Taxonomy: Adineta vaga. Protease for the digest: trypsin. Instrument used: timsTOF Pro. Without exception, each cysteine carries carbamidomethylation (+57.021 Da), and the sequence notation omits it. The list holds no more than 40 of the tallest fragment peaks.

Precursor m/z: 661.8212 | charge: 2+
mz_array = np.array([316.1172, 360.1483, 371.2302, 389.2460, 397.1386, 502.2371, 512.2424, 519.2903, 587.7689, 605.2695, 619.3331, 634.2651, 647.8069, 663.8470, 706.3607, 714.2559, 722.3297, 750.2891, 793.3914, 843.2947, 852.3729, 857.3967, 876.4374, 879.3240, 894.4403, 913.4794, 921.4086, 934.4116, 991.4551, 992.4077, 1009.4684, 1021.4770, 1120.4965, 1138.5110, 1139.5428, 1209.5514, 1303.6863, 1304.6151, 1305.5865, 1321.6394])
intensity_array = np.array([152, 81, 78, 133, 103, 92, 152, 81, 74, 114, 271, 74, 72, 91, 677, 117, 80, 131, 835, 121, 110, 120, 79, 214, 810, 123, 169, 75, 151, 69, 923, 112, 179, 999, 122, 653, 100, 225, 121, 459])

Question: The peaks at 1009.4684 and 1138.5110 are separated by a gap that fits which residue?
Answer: The gap amounts to 129.0426; the matching residue is glutamate (E) at residue mass 129.0426.

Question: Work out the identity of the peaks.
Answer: 389.2460 y3 +EIK; 619.3331 y5 +TE; 706.3607 y6 +S; 793.3914 y7 +S; 894.4403 y8 +T; 1009.4684 y9 +D; 1138.5110 y10 +E; 1209.5514 y11 +A; 605.2695 y11++; 934.4116 b9; 371.2302 y3-H2O; 876.4374 y8-H2O; 991.4551 y9-H2O; 1120.4965 y10-H2O; 512.2424 b5-H2O

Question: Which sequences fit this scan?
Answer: IAEDTSSTEEIK
ID confidence: firm
Alternatives: none

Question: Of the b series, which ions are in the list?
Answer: b9.

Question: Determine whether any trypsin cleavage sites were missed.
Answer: The peptide contains none.

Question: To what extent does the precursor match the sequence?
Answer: m/z calculated: 661.8197. Resulting error: +2.2 ppm.

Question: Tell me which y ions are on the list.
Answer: y3, y5, y6, y7, y8, y9, y10 and y11.